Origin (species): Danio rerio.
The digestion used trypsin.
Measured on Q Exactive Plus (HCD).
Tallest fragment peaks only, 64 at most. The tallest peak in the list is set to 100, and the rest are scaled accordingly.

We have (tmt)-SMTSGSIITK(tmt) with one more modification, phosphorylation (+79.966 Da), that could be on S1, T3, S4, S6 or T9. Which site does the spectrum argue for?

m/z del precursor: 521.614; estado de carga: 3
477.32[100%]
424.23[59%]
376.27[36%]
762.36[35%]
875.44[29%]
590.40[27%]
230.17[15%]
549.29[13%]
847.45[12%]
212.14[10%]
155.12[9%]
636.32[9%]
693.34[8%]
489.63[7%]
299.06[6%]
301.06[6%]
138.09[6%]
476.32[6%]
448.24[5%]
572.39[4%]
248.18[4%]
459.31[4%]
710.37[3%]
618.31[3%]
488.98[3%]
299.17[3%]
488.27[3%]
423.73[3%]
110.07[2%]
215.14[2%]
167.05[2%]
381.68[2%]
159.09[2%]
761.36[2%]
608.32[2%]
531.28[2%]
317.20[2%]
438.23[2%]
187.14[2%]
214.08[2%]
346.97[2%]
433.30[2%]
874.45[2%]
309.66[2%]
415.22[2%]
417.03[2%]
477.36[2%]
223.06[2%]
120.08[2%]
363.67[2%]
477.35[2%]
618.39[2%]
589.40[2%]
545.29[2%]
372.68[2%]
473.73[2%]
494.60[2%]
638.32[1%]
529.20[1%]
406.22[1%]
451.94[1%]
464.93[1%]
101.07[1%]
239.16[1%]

S6 is the site: (tmt)-SMTSGS(ph)IITK(tmt). Take b4+ at 636.32 and b5+ at 693.34: this evidence fits S6 and not S4. The modification must be on S6, not on T3, to fit b4+ at 636.32 and b5+ at 693.34. Compatible with y2++ at 239.16, y2+ at 477.32 and y3+ at 590.40: S6. Not compatible: T9.

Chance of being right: 0.99
Fragment annotation: y1+ = 376.27, y2+ = 477.32, y2++ = 239.16, y3+ = 590.40, b1+ = 317.20, b2+ = 448.24, b3+ = 549.29, b4+ = 636.32, b5+ = 693.34, y2-H2O+ = 459.31, y3-H2O+ = 572.39, b3-H2O+ = 531.28, b4-H2O+ = 618.31, b6-H3PO4+ = 762.36, b7-H3PO4+ = 875.44, a4+ = 608.32, int IT-CO = 187.14, int IT = 215.14, whole tag = 230.17